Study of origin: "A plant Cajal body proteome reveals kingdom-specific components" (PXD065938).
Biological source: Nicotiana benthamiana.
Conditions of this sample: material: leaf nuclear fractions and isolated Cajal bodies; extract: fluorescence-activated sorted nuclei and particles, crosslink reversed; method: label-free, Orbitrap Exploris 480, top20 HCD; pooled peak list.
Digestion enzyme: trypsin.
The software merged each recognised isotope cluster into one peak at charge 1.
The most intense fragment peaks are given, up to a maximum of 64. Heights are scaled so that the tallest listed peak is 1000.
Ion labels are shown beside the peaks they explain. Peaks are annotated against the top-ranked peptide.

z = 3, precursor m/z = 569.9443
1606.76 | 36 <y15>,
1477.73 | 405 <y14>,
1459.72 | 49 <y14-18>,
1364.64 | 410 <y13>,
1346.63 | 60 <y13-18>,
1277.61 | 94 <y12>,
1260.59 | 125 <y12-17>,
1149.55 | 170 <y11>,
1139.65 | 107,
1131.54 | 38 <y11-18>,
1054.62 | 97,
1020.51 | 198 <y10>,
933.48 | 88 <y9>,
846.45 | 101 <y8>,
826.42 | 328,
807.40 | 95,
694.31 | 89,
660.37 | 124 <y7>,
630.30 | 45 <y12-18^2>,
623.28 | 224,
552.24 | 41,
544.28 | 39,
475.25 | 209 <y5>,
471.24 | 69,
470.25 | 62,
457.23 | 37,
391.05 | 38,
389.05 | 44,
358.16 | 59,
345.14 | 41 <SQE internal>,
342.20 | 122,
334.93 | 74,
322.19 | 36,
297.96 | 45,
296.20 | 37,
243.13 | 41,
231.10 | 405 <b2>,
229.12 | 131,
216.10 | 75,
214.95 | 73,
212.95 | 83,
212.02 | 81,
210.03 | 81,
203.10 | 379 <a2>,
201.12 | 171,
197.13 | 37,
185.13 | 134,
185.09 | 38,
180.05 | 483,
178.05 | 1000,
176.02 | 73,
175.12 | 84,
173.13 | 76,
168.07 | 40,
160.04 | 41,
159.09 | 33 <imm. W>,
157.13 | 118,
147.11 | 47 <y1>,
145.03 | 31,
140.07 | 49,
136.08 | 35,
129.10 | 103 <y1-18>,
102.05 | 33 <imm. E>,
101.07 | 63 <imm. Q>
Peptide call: TELSQESSWGKPSSGK
Reliability: 99%
Molecular formula: C72H114N20O28
Monoisotopic mass: 1706.8111 Da
Mass error: -0.0 ppm
Matched intensity: 41%
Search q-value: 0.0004